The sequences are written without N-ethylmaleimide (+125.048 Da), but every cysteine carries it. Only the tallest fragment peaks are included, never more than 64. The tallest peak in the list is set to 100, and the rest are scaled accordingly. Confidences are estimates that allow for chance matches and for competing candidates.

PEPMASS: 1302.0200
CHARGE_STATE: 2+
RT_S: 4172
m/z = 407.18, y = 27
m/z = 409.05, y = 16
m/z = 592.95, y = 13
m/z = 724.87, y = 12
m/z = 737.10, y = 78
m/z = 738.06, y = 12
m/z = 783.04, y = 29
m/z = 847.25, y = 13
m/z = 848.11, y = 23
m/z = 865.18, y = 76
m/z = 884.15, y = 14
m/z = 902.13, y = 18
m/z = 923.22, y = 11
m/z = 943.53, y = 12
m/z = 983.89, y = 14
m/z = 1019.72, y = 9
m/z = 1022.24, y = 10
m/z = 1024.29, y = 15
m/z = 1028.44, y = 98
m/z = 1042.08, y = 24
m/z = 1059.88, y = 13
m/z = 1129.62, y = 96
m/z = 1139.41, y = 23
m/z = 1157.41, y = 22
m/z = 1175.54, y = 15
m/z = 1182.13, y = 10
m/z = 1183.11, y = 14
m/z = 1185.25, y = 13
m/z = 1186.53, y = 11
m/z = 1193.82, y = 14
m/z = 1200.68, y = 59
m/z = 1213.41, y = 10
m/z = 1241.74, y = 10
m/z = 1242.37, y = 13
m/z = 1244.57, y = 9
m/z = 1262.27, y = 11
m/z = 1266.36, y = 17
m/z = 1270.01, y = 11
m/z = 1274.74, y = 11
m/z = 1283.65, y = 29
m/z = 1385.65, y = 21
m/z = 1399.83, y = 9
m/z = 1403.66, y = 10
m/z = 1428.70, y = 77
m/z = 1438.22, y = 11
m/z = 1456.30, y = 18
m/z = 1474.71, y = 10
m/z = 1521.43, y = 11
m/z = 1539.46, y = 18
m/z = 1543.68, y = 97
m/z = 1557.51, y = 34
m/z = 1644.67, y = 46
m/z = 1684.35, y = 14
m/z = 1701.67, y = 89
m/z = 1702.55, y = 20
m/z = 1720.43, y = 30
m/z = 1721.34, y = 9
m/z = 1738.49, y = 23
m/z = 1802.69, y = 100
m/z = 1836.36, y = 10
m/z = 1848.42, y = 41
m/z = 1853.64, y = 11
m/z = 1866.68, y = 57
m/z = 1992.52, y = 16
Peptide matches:
1. ESCQCTGTDCATYQGSSVYPK - very high, 99%
PTMs: only the fixed ones; Molecular formula: C108H159N27O42S3; Calculated monoisotopic mass: 2602.0298 Da; Bond coverage: 11 of 20; Protein: Tetraspanin-8 (Tspan8, Q8R3G9); Protein's organism: Mus musculus; Residues whose order the peaks leave open: E1-C5, G15-V18, Y19-K21
Labelled peaks:
407.18 → y3
737.10 → y7
865.18 → y8
1028.44 → y9
1129.62 → y10
1200.68 → y11
1428.70 → y12
1543.68 → y13
1644.67 → y14
1701.67 → y15
1802.69 → y16
1175.54 → b9
1738.49 → b13
1866.68 → b14
783.04 → b5-H2O
884.15 → b6-H2O
1157.41 → b9-H2O
1456.30 → b11-H2O
1557.51 → b12-H2O
1720.43 → b13-H2O
1992.52 → b16-H2O
902.13 → b6 or y16++
738.06 → y7 isotope
1702.55 → y15 isotope
1721.34 → b13-H2O isotope

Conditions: For digestion, trypsin was used. MS instrument: Orbitrap Fusion Lumos | fragmentation: CID. Fragment masses are of low resolution, good to about 0.5 m/z.